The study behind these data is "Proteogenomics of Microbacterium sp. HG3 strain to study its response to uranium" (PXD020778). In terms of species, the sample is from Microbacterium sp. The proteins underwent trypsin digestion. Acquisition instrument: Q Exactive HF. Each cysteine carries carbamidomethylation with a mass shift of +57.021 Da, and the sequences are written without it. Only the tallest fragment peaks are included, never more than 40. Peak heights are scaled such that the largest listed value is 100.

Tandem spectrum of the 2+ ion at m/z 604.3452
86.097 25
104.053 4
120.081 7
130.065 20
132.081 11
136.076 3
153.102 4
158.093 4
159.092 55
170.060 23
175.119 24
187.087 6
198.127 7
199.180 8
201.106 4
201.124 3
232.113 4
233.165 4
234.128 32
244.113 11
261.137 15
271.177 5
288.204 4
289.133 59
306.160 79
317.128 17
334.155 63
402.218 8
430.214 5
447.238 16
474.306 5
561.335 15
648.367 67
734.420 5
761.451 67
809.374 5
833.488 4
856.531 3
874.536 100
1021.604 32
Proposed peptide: WFLISSSVLR, probability 0.99
Chemical formula: C58H90N14O14 | Theoretical neutral mass: 1206.6761 Da | Matched intensity: 69%
Ions assigned:
mz,ion
86.097,immonium L/I
120.081,immonium F
158.093,y1-NH3
159.092,immonium W
175.119,y1
201.124,internal IS
271.177,y2-NH3
288.204,y2
306.160,a2
334.155,b2
447.238,b3
474.306,y4
561.335,y5
648.367,y6
761.451,y7
856.531,y8-H2O
874.536,y8
1021.604,y9